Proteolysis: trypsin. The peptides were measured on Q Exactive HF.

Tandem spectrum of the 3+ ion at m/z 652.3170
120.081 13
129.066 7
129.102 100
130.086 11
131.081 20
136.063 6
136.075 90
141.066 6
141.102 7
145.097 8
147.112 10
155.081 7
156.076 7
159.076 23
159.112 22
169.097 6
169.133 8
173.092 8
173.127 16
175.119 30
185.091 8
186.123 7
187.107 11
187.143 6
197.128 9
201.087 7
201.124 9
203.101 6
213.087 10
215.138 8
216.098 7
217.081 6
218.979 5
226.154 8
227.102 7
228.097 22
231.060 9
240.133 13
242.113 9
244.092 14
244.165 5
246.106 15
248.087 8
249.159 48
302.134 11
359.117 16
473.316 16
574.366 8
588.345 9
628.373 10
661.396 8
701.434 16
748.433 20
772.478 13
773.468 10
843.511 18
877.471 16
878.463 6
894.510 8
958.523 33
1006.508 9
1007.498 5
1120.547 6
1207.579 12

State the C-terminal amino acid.
Arginine, R.

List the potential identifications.
YIDDQLSNEESSASIKR (99%)

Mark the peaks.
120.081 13 n/a
129.066 7 n/a
129.102 100 n/a
130.086 11 n/a
131.081 20 n/a
136.063 6 n/a
136.075 90 imm Y
141.066 6 n/a
141.102 7 n/a
145.097 8 n/a
147.112 10 n/a
155.081 7 n/a
156.076 7 n/a
159.076 23 n/a
159.112 22 n/a
169.097 6 n/a
169.133 8 n/a
173.092 8 n/a
173.127 16 n/a
175.119 30 y1+
185.091 8 n/a
186.123 7 n/a
187.107 11 n/a
187.143 6 n/a
197.128 9 n/a
201.087 7 n/a
201.124 9 n/a
203.101 6 n/a
213.087 10 n/a
215.138 8 n/a
216.098 7 n/a
217.081 6 n/a
218.979 5 n/a
226.154 8 n/a
227.102 7 n/a
228.097 22 SSA-H2O internal
231.060 9 n/a
240.133 13 n/a
242.113 9 n/a
244.092 14 n/a
244.165 5 n/a
246.106 15 SSA internal
248.087 8 n/a
249.159 48 a2+
302.134 11 n/a
359.117 16 DDQ internal
473.316 16 n/a
574.366 8 y5+
588.345 9 n/a
628.373 10 n/a
661.396 8 y6+
701.434 16 n/a
748.433 20 y7+
772.478 13 n/a
773.468 10 n/a
843.511 18 n/a
877.471 16 y8+
878.463 6 n/a
894.510 8 n/a
958.523 33 n/a
1006.508 9 y9+
1007.498 5 n/a
1120.547 6 y10+
1207.579 12 y11+